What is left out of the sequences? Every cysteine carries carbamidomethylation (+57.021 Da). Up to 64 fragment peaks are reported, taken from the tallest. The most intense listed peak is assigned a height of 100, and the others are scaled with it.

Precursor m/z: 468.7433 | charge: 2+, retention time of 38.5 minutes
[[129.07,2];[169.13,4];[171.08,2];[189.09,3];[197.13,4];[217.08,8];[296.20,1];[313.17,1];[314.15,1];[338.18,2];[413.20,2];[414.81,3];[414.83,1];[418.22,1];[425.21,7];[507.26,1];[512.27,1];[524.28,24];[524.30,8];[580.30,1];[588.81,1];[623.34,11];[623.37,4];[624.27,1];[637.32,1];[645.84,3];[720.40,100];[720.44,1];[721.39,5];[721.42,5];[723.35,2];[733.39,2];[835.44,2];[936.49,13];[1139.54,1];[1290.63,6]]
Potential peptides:
1) TDPVVSYR (99%)
Mods: none
Calculated mass: 935.4712 Da
Explained intensity: 72%
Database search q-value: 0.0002
Source protein: Elongation FacTor (D915_007516, A0A2H1C1M1)
Residues: 144-151
Observed mass: 935.472 Da
Stretches of unproven order: Y7-R8
Ion assignments: [(169.13, "int PV-CO"), (189.09, "a2"), (197.13, "int PV"), (217.08, "b2"), (338.18, "y2"), (413.20, "b4"), (418.22, "y7^2+"), (425.21, "y3"), (507.26, "y4-NH3"), (512.27, "b5"), (524.28, "y4"), (623.34, "y5"), (720.40, "y6"), (835.44, "y7")]

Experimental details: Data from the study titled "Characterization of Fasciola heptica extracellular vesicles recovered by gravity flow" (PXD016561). Species of origin: Fasciola hepatica. Conditions of this sample: material: extracellular vesicles from excretory-secretory products; time: adult stage, 5 h culture; extract: gravity flow dialysis isolation. Digestion protease: trypsin.